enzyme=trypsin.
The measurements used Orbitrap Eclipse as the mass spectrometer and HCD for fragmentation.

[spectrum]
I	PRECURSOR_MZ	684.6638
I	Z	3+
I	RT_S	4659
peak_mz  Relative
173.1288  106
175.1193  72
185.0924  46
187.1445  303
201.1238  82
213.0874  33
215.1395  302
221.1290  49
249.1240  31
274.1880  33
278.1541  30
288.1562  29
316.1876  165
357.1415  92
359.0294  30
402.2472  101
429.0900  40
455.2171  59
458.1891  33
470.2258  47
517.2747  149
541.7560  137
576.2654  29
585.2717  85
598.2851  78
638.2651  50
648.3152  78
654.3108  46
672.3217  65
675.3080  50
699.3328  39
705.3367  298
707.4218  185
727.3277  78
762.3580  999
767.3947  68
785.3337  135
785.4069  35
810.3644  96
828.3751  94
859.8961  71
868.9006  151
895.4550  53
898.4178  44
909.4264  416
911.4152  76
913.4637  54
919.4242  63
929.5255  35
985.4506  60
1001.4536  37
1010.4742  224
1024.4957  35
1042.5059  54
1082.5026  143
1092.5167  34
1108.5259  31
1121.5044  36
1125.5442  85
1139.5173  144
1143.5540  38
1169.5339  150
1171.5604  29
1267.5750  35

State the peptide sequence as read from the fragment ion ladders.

Neutral precursor mass: 2050.970 Da, from m/z 684.6638 at charge 3+.

Reading the y ions from the C-terminus, with water plus a proton (19.018) as the start:
y1 175.1193: +156.1015 = R
y2 274.1880: +99.0687 = V
y3 402.2472: +128.0592 = Q
y4 517.2747: +115.0275 = D
y5 648.3152: +131.0405 = M
y6 705.3367: +57.0215 = G
y7 762.3580: +57.0213 = G
y8 909.4264: +147.0684 = F
y9 1010.4742: +101.0478 = T
y10 1139.5173: +129.0431 = E
y11 1267.5750: +128.0577 = Q
Last y ion to MH+: 784.40 = an open gap

In the b series, reading runs from the N-terminus and begins at a proton (1.007):
b2 215.1395: +214.1322 = maybe L/I + T; order not shown
b3 316.1876: +101.0481 = T
b ion 672.3217: +356.1341 = an open gap
b ion 785.4069: +113.0852 = L/I
b ion 913.4637: +128.0568 = Q
b ion 1042.5059: +129.0422 = E
b ion 1143.5540: +101.0481 = T

Result: [214.1322]T[356.1341]LQETFGGMDQVR, incomplete where a mass is shown. Read L as L or I.

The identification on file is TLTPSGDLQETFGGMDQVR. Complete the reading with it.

214.1322 = TL (calculated 214.132)
356.1341 = PSGD (calculated 356.133)
Total: 2050.963 Da calculated, 2050.970 Da from the precursor.

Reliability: 99%
Identified fragments: 175.12 y(1) | 185.09 internal PS | 187.14 a(2) | 215.14 b(2) | 221.13 internal TF-28 | 249.12 internal TF | 274.19 y(2) | 316.19 b(3) | 357.14 internal PSGD | 402.25 y(3) | 455.22 y(8)^2 | 470.23 internal PSGDL | 517.27 y(4) | 598.29 internal PSGDLQ | 648.32 y(5) | 654.31 b(7)-18 | 672.32 b(7) | 705.34 y(6) | 762.36 y(7) | 767.39 b(8)-18 | 785.41 b(8) | 859.90 y(16)-18^2 | 868.90 y(16)^2 | 895.46 b(9)-18 | 909.43 y(8) | 913.46 b(9) | 919.42 y(17)^2 | 1010.47 y(9) | 1024.50 b(10)-18 | 1042.51 b(10) | 1121.50 y(10)-18 | 1125.54 b(11)-18 | 1139.52 y(10) | 1143.55 b(11) | 1267.58 y(11)